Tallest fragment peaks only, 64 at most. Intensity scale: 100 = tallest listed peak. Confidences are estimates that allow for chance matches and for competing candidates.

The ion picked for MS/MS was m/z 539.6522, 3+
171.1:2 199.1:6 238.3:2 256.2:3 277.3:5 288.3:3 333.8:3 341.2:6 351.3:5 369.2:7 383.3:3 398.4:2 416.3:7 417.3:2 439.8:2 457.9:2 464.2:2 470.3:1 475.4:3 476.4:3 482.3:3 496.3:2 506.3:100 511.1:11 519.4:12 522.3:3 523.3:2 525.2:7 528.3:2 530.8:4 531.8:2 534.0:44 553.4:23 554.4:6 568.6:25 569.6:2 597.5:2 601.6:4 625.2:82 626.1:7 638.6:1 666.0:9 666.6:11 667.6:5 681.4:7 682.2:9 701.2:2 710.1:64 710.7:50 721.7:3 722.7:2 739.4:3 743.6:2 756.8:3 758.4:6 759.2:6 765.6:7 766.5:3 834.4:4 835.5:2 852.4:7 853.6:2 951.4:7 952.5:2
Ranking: {"TPGLIDAALVLHQLR": "99%"}
Mods: none
Chemical formula: C73H125N21O20
Monoisotopic mass: 1615.9410 Da
Error: -3.8 ppm
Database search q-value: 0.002
Precursor neutral mass: 1615.935 Da
Ion assignments:
288.3 → y2
416.3 → y3
553.4 → y4
666.6 → y5
765.6 → y6
439.8 → y7 2+
475.4 → y8 2+
511.1 → y9 2+
568.6 → y10 2+
625.2 → y11 2+
681.4 → y12 2+
710.1 → y13 2+
506.3 → y14 3+
199.1 → b2
256.2 → b3
369.2 → b4
482.3 → b5
597.5 → b6
739.4 → b8
852.4 → b9
951.4 → b10
601.6 → b12 2+
351.3 → b4-H2O
534.0 → precursor-H2O 3+
417.3 → y3 13C
554.4 → y4 13C
667.6 → y5 13C
766.5 → y6 13C
853.6 → b9 13C
952.5 → b10 13C

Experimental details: Material from Doryteuthis pealeii was analysed. Proteins were proteolysed with trypsin. Peptides were fragmented with CID and the spectra were recorded on LTQ Orbitrap. Expect fragment mass errors of up to 0.5 m/z.